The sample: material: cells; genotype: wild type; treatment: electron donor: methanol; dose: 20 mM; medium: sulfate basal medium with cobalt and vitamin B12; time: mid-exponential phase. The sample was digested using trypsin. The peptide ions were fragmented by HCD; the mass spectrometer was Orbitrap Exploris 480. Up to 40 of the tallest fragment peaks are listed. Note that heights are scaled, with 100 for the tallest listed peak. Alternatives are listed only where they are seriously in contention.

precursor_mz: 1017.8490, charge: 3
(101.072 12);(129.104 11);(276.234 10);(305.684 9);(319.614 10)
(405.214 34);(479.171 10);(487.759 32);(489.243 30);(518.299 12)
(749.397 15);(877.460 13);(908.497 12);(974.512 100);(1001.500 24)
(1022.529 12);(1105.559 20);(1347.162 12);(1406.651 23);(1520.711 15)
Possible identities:
  LYQIYNLNPNWILDGEMPQFLGEQR | very likely
Modifications: none
Calculated monoisotopic mass: 3050.4960 Da
Error: +9.5 ppm
Matched intensity: 75%
Bonds covered: 10 of 24
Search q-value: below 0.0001
From protein: Phage repressor protein (C3Y92_11350, A0A4P6HKM5)
Protein positions: 61-85
Measured neutral mass: 3050.525 Da
Order not shown by the fragments: L1-Q3, Y5-L7, P9-L13, D14-E16, F20-L21, G22-R25
Fragment matches: Q immonium at 101.072; b3 at 405.214; y8^2 at 487.759; y4 at 489.243; b4 at 518.299; y6 at 749.397; y7 at 877.460; b7 at 908.497; y8 at 974.512; b8 at 1022.529; y9 at 1105.559; y12 at 1406.651